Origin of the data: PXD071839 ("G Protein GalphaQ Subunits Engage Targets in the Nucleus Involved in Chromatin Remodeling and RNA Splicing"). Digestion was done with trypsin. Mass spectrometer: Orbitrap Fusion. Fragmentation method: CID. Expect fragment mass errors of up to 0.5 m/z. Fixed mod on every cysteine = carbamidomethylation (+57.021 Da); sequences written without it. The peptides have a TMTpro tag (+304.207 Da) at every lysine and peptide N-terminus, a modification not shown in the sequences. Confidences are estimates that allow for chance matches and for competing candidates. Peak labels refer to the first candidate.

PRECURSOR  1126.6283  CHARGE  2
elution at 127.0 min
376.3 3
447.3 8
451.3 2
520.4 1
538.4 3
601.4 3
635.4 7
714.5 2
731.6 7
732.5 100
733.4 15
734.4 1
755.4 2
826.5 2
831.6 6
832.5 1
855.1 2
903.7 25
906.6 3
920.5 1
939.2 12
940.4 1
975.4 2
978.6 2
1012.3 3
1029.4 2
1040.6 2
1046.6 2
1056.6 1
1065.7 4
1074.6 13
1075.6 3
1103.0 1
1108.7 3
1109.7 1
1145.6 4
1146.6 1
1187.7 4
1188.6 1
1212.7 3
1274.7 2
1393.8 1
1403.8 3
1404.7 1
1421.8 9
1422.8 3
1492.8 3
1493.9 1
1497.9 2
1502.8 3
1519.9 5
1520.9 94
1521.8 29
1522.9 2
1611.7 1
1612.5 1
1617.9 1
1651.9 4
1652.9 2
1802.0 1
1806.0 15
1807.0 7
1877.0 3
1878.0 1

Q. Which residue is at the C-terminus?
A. It is lysine (K).

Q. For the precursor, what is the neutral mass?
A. By the relation M = (m/z − 1.00728) × 2, M is 2251.242 Da.

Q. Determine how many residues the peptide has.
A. 17 residues long.

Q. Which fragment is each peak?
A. b1 = 376.3, b2 = 447.3, y1 = 451.3, y2 = 538.4, b4 = 601.4, y3 = 635.4, y4-H2O = 714.5, y4 = 732.5, y4 isotope = 733.4, b6 = 755.4, y5 = 831.6, y5 isotope = 832.5, y15++ = 903.7, y16++ = 939.2, y6 = 978.6, b9 = 1040.6, y7 = 1065.7, b10 = 1187.7, b10 isotope = 1188.6, y8 = 1212.7, b11 = 1274.7, b12-H2O = 1403.8, b12-H2O isotope = 1404.7, b12 = 1421.8, b12 isotope = 1422.8, a13 = 1492.8, y11 = 1497.9, b13-H2O = 1502.8, b13 = 1520.9, b13 isotope = 1521.8, b14 = 1617.9, y13 = 1651.9, y13 isotope = 1652.9, b16 = 1802.0, y15 = 1806.0, y15 isotope = 1807.0, y16 = 1877.0, y16 isotope = 1878.0

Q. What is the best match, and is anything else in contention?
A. {"AAPGPGPSTFSFVPPSK": "near certain"}